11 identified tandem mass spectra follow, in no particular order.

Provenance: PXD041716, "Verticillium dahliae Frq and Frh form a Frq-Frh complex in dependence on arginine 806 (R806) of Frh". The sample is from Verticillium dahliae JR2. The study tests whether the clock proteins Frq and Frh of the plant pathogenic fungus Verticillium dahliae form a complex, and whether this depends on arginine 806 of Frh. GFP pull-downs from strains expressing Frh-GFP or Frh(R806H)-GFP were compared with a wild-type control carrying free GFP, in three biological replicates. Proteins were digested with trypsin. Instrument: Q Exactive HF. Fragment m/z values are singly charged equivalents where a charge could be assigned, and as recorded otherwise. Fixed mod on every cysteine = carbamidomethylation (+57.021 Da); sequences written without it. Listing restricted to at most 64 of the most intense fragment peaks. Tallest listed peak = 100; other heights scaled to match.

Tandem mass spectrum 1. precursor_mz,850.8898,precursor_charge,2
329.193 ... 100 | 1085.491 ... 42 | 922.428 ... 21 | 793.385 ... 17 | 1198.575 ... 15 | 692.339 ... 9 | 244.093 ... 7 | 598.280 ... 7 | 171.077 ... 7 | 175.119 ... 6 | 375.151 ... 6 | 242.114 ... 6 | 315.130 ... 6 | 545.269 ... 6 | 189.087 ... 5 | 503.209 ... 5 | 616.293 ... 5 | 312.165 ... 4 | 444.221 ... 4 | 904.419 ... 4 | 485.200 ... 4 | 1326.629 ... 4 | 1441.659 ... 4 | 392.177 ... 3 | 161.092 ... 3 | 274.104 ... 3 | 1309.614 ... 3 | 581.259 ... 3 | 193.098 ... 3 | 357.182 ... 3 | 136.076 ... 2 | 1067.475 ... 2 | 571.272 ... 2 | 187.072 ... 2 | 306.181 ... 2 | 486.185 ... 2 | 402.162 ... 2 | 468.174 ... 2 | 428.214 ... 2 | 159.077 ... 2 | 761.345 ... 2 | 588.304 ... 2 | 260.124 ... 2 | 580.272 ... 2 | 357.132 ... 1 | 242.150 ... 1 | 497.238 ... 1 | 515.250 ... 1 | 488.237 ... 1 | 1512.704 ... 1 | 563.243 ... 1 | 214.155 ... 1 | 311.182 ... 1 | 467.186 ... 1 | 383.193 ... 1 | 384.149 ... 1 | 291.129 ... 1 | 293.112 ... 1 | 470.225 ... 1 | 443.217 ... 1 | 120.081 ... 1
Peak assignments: y1 +R = 175.119 | y3 +PG = 329.193 | y4 +D = 444.221 | y5 +T = 545.269 | y6 +F = 692.339 | y7 +T = 793.385 | y8 +E = 922.428 | y9 +Y = 1085.491 | y10 +L = 1198.575 | y11 +Q = 1326.629 | y12 +D = 1441.659 | y13 +A = 1512.704 | b2 +TS = 189.087 | b3 +A = 260.124 | b4 +D = 375.151 | b5 +Q = 503.209 | b6 +L = 616.293 | y3-H2O = 311.182 | y3-NH3 = 312.165 | y8-H2O = 904.419 | y9-H2O = 1067.475 | y11-NH3 = 1309.614 | b2-H2O = 171.077 | b3-H2O = 242.114 | b5-H2O = 485.200 | b5-NH3 = 486.185 | b6-H2O = 598.280 | b7-H2O = 761.345 | a2 = 161.092 | a6 = 588.304 | internal SA = 159.077 | internal AD = 187.072 | internal QL-CO = 214.155 | internal QL = 242.150 | internal DQ = 244.093 | internal SAD = 274.104 | internal YE = 293.112 | internal ADQ = 315.130 | internal SADQ = 402.162 | internal ADQL = 428.214 | immonium F = 120.081 | immonium Y = 136.076
Putative peptide: TSADQLYETFTDPGR (prob. 0.99)
Mods: none
Theoretical neutral mass: 1699.7689 Da
Error: -2.3 ppm
Explained intensity: 91%
Bonds covered: 12 of 14
Organism: Verticillium dahliae
Order not shown by the fragments: T1-S2, P13-G14

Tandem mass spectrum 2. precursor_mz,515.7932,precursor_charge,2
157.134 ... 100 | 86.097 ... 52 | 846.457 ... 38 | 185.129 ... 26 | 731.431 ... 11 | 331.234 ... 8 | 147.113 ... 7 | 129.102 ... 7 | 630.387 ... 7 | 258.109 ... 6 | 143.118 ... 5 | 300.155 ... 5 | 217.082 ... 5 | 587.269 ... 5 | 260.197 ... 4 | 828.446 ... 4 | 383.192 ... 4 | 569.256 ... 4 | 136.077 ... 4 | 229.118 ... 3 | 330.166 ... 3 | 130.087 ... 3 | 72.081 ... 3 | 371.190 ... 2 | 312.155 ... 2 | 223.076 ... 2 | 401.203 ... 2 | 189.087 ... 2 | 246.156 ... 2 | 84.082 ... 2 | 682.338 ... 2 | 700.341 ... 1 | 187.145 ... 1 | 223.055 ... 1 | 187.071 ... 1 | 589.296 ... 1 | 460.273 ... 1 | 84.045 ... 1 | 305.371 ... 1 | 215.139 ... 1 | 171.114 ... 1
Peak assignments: y1 +K = 147.113 | y2 +L = 260.197 | y3 +A = 331.234 | y4 +E = 460.273 | y6 +IG = 630.387 | y7 +T = 731.431 | y8 +D = 846.457 | b2 +AI = 185.129 | b3 +D = 300.155 | b4 +T = 401.203 | y1-H2O = 129.102 | y1-NH3 = 130.087 | y8-H2O = 828.446 | b4-H2O = 383.192 | b7-H2O = 682.338 | a2 = 157.134 | internal IG-CO = 143.118 | internal IG = 171.114 | internal GE = 187.071 | internal TI-CO = 187.145 | internal DT-CO = 189.087 | internal TI = 215.139 | internal DT = 217.082 | internal ID = 229.118 | internal GEA = 258.109 | internal IDT-H2O = 312.155 | internal IDT = 330.166 | internal IGEA = 371.190 | immonium E-H2O = 84.045 | immonium K-NH3 = 84.082 | immonium L/I = 86.097
Putative peptide: AIDTIGEALK (prob. 0.99)
Mods: none
Theoretical neutral mass: 1029.5706 Da
Error: +1.2 ppm
Explained intensity: 93%
Bonds covered: 7 of 9
Organism: Verticillium dahliae
Order not shown by the fragments: A1-I2, I5-G6

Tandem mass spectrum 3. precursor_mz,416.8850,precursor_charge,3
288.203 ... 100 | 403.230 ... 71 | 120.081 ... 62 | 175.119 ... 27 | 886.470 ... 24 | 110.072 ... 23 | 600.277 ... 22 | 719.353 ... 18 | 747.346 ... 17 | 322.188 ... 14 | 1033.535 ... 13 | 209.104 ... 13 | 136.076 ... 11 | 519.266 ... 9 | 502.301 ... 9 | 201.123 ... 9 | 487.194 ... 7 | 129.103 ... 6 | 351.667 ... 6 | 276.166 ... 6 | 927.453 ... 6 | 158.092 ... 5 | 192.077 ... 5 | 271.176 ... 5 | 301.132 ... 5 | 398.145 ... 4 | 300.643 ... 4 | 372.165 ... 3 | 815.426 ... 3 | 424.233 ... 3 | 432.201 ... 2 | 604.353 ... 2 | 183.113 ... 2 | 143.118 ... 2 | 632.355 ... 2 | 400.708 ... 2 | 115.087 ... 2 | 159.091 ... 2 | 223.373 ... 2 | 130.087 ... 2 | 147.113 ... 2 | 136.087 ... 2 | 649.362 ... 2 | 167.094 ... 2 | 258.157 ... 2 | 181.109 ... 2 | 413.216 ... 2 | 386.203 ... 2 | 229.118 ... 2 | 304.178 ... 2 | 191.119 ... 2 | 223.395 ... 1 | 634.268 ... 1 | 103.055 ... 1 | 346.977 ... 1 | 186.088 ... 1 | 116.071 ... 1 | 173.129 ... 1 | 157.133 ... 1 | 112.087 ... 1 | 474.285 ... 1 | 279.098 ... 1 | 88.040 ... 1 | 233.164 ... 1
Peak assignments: y1 +R = 175.119 | y2 +L = 288.203 | y3 +D = 403.230 | y4 +V = 502.301 | y5 +F = 649.362 | y7 +YD = 927.453 | b3 +LAH = 322.188 | b5 +YD = 600.277 | b5++ = 300.643 | b6 +F = 747.346 | y1-NH3 = 158.092 | y2-NH3 = 271.176 | y3-NH3 = 386.203 | b3-H2O = 304.178 | a2 = 157.133 | a6 = 719.353 | internal AH-CO = 181.109 | internal DL-CO = 201.123 | internal AH = 209.104 | internal DL = 229.118 | internal YD = 279.098 | internal HY = 301.132 | internal AHY = 372.165 | internal AHYD = 487.194 | immonium D = 88.040 | immonium H = 110.072 | immonium R-NH3 = 112.087 | immonium F = 120.081 | immonium Y = 136.076
Putative peptide: LAHYDFVDLR (prob. 0.99)
Mods: none
Theoretical neutral mass: 1247.6299 Da
Error: +2.6 ppm
Explained intensity: 78%
Bonds covered: 6 of 9
Organism: Verticillium dahliae
Order not shown by the fragments: L1-H3, Y4-D5

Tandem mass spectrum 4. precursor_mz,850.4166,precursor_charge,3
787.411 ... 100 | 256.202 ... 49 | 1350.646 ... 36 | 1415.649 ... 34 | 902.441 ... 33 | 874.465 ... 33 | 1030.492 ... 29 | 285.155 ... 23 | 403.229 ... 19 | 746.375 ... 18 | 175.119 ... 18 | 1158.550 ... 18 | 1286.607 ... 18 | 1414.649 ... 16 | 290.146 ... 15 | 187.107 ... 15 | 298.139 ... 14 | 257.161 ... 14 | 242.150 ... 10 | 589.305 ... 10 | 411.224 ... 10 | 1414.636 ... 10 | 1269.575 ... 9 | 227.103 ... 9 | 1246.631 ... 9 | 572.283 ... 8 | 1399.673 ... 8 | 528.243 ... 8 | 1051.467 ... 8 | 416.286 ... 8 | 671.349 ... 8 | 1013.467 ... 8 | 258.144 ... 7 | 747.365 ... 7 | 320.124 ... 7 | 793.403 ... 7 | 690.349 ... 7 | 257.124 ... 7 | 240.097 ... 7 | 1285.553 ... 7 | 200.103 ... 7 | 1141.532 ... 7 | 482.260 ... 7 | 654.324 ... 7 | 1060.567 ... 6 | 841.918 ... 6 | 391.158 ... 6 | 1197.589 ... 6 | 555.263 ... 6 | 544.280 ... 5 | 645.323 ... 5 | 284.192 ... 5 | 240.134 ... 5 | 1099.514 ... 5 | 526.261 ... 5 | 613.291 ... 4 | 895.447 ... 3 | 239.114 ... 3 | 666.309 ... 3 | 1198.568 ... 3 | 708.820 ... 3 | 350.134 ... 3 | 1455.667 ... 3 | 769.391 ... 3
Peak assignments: y1 +R = 175.119 | y2 +D = 290.146 | y3 +L = 403.229 | y4 +W = 589.305 | y5 +T = 690.349 | y6 +P = 787.411 | y7 +D = 902.441 | y8 +Q = 1030.492 | y9 +Q = 1158.550 | y10 +Q = 1286.607 | b2 +SV = 187.107 | b3 +A = 258.144 | b11 = 1051.467 | y4-NH3 = 572.283 | y6-H2O = 769.391 | y8-NH3 = 1013.467 | y9-NH3 = 1141.532 | y10-NH3 = 1269.575 | y14-H2O++ = 841.918 | b3-H2O = 240.134 | b6-H2O = 526.261 | b7-H2O = 613.291 | internal AQ = 200.103 | internal LQ = 242.150 | internal QQ = 257.124 | internal FSD = 350.134
Putative peptide: SVAQSASAFSDVLQQQDPTWLDR (prob. 0.99)
Mods: none
Theoretical neutral mass: 2548.2194 Da
Error: +3.4 ppm
Explained intensity: 48%
Bonds covered: 13 of 22
Order not shown by the fragments: S1-V2, Q4-D11, V12-L13

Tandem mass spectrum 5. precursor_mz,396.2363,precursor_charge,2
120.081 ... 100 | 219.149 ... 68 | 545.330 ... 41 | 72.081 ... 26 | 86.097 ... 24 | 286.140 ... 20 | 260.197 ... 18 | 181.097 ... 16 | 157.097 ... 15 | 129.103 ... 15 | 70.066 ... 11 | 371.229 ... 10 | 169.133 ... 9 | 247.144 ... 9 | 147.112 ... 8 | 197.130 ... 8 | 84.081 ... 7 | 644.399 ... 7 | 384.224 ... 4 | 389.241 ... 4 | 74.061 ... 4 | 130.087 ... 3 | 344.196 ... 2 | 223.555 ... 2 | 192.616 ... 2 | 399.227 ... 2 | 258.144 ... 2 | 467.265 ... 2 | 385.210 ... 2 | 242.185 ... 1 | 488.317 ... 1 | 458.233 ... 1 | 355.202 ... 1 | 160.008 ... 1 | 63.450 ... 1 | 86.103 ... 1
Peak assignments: y1 +K = 147.112 | y2 +I = 260.197 | y3 +E = 389.241 | y5 +GV = 545.330 | y6 +V = 644.399 | b2 +FV = 247.144 | y1-H2O = 129.103 | y1-NH3 = 130.087 | y2-H2O = 242.185 | y3-H2O = 371.229 | a2 = 219.149 | internal VG = 157.097 | internal GVE = 286.140 | internal VGVE = 385.210 | internal GVEI = 399.227 | immonium V = 72.081 | immonium K-NH3 = 84.081 | immonium L/I = 86.097 | immonium F = 120.081
Putative peptide: FVGVEIK (prob. 0.99)
Mods: none
Theoretical neutral mass: 790.4589 Da
Error: -1.1 ppm
Explained intensity: 85%
Bonds covered: 5 of 6
Order not shown by the fragments: G3-V4

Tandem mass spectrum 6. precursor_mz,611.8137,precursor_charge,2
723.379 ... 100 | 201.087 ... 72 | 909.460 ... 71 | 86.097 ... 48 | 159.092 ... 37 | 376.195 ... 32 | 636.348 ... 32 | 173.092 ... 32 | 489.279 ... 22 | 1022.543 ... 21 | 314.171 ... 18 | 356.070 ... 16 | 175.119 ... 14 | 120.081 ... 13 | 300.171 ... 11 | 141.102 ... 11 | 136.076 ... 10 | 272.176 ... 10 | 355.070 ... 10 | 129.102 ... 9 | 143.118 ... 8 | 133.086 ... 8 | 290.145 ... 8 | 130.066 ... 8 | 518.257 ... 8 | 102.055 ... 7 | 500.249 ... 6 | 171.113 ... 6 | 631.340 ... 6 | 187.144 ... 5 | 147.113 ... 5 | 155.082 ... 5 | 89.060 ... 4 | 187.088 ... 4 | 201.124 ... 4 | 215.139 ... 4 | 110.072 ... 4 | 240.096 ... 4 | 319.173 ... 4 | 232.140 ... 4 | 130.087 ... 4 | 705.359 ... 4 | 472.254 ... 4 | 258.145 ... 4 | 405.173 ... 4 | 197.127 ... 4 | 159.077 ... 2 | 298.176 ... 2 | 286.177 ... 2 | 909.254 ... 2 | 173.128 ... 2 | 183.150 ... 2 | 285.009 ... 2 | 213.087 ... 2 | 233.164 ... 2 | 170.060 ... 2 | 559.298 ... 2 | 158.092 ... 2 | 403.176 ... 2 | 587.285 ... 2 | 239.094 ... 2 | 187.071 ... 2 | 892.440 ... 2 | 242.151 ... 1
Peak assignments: y1 +R = 175.119 | y2 +G = 232.140 | y3 +S = 319.173 | y4 +G = 376.195 | y5 +L = 489.279 | y6 +F = 636.348 | y7 +S = 723.379 | y8 +W = 909.460 | y9 +L = 1022.543 | b2 +AE = 201.087 | b3 +L = 314.171 | b4 +W = 500.249 | b5 +S = 587.285 | y1-NH3 = 158.092 | y5-NH3 = 472.254 | y8-NH3 = 892.440 | a2 = 173.092 | a3 = 286.177 | internal LG-CO = 143.118 | internal LG = 171.113 | internal LGS = 258.145 | internal LW-CO = 272.176 | internal LW = 300.171 | immonium L/I = 86.097 | immonium E = 102.055 | immonium F = 120.081 | immonium W = 159.092
Putative peptide: AELWSFLGSGR (prob. 0.99)
Mods: none
Theoretical neutral mass: 1221.6142 Da
Error: -1.1 ppm
Explained intensity: 77%
Bonds covered: 9 of 10
Organism: Verticillium dahliae
Order not shown by the fragments: A1-E2

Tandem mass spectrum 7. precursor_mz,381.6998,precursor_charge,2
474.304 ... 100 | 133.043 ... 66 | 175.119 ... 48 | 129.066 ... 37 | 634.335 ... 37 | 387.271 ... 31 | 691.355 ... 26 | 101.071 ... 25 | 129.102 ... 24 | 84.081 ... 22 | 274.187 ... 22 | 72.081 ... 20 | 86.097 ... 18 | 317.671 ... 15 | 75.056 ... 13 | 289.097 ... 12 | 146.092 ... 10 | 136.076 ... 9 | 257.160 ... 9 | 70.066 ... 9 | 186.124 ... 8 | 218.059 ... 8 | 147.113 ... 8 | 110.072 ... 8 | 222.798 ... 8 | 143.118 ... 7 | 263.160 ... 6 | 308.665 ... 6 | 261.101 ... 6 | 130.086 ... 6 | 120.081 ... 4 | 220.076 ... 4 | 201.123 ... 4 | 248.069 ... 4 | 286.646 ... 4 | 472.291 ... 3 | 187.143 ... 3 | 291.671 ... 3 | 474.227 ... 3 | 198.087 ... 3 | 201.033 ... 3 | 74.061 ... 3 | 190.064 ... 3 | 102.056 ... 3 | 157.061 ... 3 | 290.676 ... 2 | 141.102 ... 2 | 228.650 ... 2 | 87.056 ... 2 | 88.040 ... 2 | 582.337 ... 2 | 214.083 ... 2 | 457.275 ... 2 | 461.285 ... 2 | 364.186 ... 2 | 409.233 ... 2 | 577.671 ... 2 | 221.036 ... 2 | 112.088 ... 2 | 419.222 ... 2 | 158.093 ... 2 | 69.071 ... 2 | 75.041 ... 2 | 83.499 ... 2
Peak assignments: y1 +R = 175.119 | y2 +V = 274.187 | y3 +L = 387.271 | y4 +S = 474.304 | y5 +C = 634.335 | y5++ = 317.671 | y6 +G = 691.355 | b2 +AG = 129.066 | b3 +C = 289.097 | y1-NH3 = 158.093 | y2-NH3 = 257.160 | y4-NH3 = 457.275 | y4-H2O++ = 228.650 | y5-H2O++ = 308.665 | a2 = 101.071 | a3 = 261.101 | internal GC-CO = 190.064 | internal SL = 201.123 | internal GC = 218.059 | internal CS-CO = 220.076 | internal CS = 248.069 | immonium V = 72.081 | immonium L/I = 86.097 | immonium R-NH3 = 112.088 | immonium C(cam) = 133.043
Putative peptide: AGCSLVR (prob. 0.99)
Mods: only the fixed ones
Theoretical neutral mass: 761.3854 Da
Error: -0.5 ppm
Explained intensity: 72%
Bonds covered: 6 of 6
Order not shown by the fragments: none

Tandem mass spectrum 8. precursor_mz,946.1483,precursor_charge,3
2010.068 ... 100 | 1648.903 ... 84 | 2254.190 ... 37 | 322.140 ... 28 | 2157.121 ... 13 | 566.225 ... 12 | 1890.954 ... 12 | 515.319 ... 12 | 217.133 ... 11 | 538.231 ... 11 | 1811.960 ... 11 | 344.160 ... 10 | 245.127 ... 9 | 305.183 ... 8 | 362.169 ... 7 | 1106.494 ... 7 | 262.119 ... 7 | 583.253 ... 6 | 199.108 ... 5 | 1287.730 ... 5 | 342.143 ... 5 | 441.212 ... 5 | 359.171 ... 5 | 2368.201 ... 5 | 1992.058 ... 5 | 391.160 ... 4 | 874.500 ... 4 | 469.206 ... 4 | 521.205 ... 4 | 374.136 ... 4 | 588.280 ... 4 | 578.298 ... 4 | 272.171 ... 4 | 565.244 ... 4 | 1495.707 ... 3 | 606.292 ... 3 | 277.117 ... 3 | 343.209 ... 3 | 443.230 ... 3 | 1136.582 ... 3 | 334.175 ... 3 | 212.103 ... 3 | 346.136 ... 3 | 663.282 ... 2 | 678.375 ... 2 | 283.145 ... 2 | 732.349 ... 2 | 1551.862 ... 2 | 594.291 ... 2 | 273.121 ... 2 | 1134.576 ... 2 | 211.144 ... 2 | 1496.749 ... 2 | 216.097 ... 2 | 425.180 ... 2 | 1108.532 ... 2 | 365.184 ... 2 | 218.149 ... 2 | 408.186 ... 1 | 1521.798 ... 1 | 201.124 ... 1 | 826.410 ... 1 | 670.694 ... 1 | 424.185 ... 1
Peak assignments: y2 +AK = 218.149 | y3 +S = 305.183 | y5 +PL = 515.319 | y6 +Y = 678.375 | y8 +PV = 874.500 | y12 = 1287.730 | y14 +YT = 1551.862 | y15 +P = 1648.903 | y16 +Y = 1811.960 | y18 +PT = 2010.068 | y19 +F = 2157.121 | y20 +P = 2254.190 | y21 +N = 2368.201 | b3 +TGY = 322.140 | b4 +F = 469.206 | b5 +N = 583.253 | y2-NH3 = 201.124 | y18-H2O = 1992.058 | b5-H2O = 565.244 | b5-NH3 = 566.225 | b6-NH3 = 663.282 | a4 = 441.212 | internal PT = 199.108 | internal PL = 211.144 | internal NP = 212.103 | internal PF-CO = 217.133 | internal PF = 245.127 | internal FN = 262.119 | internal PTY-H2O = 344.160 | internal FNP = 359.171 | internal PTY = 362.169 | internal YPY = 424.185 | internal YFN = 425.180 | internal PFPT = 443.230 | internal PFPTY = 606.292
Putative peptide: TGYFNPFPTYPYTGSLRPVYPLSAK (prob. 0.99)
Mods: none
Theoretical neutral mass: 2835.4272 Da
Error: -1.5 ppm
Explained intensity: 81%
Bonds covered: 14 of 24
Organism: Verticillium dahliae
Order not shown by the fragments: T1-Y3, P8-T9, Y12-T13, G14-R17, P18-V19, P21-L22, A24-K25

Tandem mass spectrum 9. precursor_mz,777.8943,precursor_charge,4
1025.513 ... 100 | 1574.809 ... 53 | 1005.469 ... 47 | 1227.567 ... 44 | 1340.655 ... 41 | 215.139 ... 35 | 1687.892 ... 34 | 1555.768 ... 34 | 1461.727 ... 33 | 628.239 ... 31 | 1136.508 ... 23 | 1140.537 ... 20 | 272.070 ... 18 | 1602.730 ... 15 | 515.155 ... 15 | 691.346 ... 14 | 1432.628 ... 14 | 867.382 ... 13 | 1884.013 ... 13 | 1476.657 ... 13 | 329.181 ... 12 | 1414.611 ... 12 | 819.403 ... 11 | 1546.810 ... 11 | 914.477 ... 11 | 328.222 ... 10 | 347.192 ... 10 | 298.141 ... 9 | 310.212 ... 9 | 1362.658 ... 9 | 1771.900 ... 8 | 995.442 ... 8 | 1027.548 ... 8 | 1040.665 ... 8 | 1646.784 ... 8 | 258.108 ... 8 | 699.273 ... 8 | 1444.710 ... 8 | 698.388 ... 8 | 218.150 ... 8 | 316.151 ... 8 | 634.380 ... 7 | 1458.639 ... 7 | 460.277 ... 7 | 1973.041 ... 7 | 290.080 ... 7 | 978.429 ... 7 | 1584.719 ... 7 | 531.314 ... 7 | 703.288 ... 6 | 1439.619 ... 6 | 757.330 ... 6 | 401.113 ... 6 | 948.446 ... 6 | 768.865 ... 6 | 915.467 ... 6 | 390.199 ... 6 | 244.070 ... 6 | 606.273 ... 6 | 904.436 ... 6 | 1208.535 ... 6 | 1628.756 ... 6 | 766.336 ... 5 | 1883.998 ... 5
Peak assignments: y2 +AK = 218.150 | y3 +E = 347.192 | y4 +I = 460.277 | y5 +A = 531.314 | y6 +C = 691.346 | y7 +Q = 819.403 | y8 +E = 948.446 | y9 +G = 1005.469 | y10 +M = 1136.508 | b7 = 904.436 | b11 = 1362.658 | b12 +V = 1461.727 | b13 +I = 1574.809 | b14 +I = 1687.892 | y3-H2O = 329.181 | b12-NH3 = 1444.710 | b16-H2O = 1884.013 | a13 = 1546.810 | internal ILT-H2O = 310.212 | internal ILT = 328.222
Putative peptide: KLFQEEEKDTNVIILTAMGEQCAIEAK (prob. 0.99)
Mods: only the fixed ones
Theoretical neutral mass: 3107.5519 Da
Error: -1.2 ppm
Explained intensity: 35%
Bonds covered: 14 of 26
Organism: Verticillium dahliae
Order not shown by the fragments: K1-E7, K8-N11, L15-A17, A26-K27

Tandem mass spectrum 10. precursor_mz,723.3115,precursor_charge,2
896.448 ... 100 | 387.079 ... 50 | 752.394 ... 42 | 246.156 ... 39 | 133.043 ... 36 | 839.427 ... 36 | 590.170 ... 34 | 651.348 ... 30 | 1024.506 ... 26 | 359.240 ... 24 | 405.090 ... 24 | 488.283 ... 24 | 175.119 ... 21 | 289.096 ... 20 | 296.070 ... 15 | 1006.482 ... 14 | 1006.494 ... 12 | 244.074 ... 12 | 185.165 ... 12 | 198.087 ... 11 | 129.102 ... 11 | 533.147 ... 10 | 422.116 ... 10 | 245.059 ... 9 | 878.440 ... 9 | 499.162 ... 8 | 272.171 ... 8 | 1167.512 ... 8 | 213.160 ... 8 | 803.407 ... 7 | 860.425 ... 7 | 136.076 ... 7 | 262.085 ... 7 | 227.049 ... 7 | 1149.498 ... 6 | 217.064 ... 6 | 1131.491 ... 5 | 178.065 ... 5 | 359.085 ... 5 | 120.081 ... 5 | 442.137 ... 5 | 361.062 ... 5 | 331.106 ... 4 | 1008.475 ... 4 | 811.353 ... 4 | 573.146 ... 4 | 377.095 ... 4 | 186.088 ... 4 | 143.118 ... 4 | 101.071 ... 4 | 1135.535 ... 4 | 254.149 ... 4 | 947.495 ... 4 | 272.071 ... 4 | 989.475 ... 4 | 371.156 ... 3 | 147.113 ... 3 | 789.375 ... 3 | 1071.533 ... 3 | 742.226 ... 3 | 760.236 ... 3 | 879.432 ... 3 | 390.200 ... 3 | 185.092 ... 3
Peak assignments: y1 +R = 175.119 | y2 +A = 246.156 | y3 +I = 359.240 | y4 +E = 488.283 | y5 +Y = 651.348 | y6 +T = 752.394 | y7 +S = 839.427 | y8 +G = 896.448 | y9 +Q = 1024.506 | b2 +CT = 262.085 | b3 +C = 422.116 | y8-H2O = 878.440 | y9-H2O = 1006.494 | y10-NH3 = 1167.512 | b2-H2O = 244.074 | b4-NH3 = 533.147 | b5-NH3 = 590.170 | a1 = 133.043 | internal QG = 186.088 | internal CQ = 289.096 | immonium Q = 101.071 | immonium Y = 136.076
Putative peptide: CTCQGSTYEIAR (prob. 0.99)
Mods: only the fixed ones
Theoretical neutral mass: 1444.6075 Da
Error: +0.7 ppm
Explained intensity: 63%
Bonds covered: 10 of 11
Order not shown by the fragments: C1-T2

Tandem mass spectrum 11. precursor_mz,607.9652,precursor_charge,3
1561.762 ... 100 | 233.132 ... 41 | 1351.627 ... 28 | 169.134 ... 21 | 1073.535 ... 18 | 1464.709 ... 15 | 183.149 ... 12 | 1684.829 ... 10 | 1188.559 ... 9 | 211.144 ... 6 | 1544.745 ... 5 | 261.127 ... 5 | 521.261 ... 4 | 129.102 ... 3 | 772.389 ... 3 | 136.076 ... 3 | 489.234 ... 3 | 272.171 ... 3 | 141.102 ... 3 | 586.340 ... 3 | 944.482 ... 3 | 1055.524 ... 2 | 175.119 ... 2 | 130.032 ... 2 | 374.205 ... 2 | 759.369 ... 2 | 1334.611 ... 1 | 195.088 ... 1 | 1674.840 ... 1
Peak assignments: y1 +R = 175.119 | y2 +P = 272.171 | y5 +GTR = 586.340 | y10 = 1073.535 | y11 +D = 1188.559 | y12 +Y = 1351.627 | y13 +L = 1464.709 | y14 +P = 1561.762 | y14+++ = 521.261 | y15 +L = 1674.840 | b2 +M[Oxidation]L = 261.127 | y10-H2O = 1055.524 | y14-NH3 = 1544.745 | a2 = 233.132 | internal LP-CO = 183.149 | internal LP = 211.144 | internal PLY = 374.205 | internal PLYD = 489.234 | immonium Y = 136.076
Putative peptide: M[Oxidation]LPLYDEATGEGTRPR (prob. 0.99)
Mods: oxidation on M1
Theoretical neutral mass: 1820.8727 Da
Error: +0.6 ppm
Explained intensity: 84%
Bonds covered: 9 of 15
Order not shown by the fragments: E7-E11, G12-R14